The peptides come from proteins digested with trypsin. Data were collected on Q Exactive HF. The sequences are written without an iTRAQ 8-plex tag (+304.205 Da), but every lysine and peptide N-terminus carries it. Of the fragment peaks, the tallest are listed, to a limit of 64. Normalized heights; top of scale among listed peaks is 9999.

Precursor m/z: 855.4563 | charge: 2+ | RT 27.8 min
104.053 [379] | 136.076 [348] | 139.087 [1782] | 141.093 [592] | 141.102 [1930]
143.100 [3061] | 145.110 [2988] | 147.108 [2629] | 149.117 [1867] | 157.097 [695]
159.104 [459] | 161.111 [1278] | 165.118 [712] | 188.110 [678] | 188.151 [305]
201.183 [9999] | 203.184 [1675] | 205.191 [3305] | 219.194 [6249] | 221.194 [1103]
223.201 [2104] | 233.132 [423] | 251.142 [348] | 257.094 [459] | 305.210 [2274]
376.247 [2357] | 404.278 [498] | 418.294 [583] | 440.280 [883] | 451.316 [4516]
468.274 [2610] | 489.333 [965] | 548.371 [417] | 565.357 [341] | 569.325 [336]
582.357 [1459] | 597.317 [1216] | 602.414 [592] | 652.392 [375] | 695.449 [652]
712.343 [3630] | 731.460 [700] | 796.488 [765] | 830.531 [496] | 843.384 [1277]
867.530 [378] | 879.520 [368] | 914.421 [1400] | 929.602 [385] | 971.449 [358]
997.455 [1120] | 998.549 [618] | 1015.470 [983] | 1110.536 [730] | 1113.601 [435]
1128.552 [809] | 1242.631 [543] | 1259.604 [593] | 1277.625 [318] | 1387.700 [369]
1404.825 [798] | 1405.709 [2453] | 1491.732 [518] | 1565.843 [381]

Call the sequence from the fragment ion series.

Precursor neutral mass is 1708.898 Da (m/z 855.4563, charge state 2+).

y ions read from the C-terminal end; the starting point is water plus a proton (19.018):
y1 451.316: +432.298 = K(+304.21)
y2 582.357: +131.041 = M
y4 796.488: +214.131 = a gap that could be L/I + T
y5 867.530: +71.042 = A
y7 1113.601: +246.071 = a gap that could be D + M
y8 1242.631: +129.030 = E
Intact peptide (MH+) less the final y ion: 467.27 = Y with the terminal +304.21

Starting from a proton (1.007), the b series reads from the N-terminus:
b1 468.274: +467.267 = Y with the terminal +304.21
b2 597.317: +129.043 = E
b3 712.343: +115.026 = D
b4 843.384: +131.041 = M
b5 914.421: +71.037 = A
b6 1015.470: +101.049 = T
b7 1128.552: +113.082 = L/I
Whole peptide (MH+, less water) minus the last b ion: 563.34 = a gap that could be K(+304.21) + M

The spectrum matches YEDMATLMK, whose calculated mass is 1708.899 Da. The steps do not tell L from I, so the letters chosen there are not shown by the ladders.

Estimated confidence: near certain, 99%
Peak assignments:
451.316 y1
582.357 y2
796.488 y4
867.530 y5
1113.601 y7
1242.631 y8
468.274 b1
597.317 b2
712.343 b3
843.384 b4
914.421 b5
1015.470 b6
1128.552 b7
997.455 b6-H2O
1110.536 b7-H2O
440.280 a1
569.325 a2
104.053 imm. M
136.076 imm. Y
305.210 cleaved tag
Likely interfering peptide: ALLEVVQSGGK, 2+, precursor 855.02. Ions: b2 489.333, y3 565.357, b3 602.414, y4 652.392, b4 731.460, b5 830.531, y6 879.520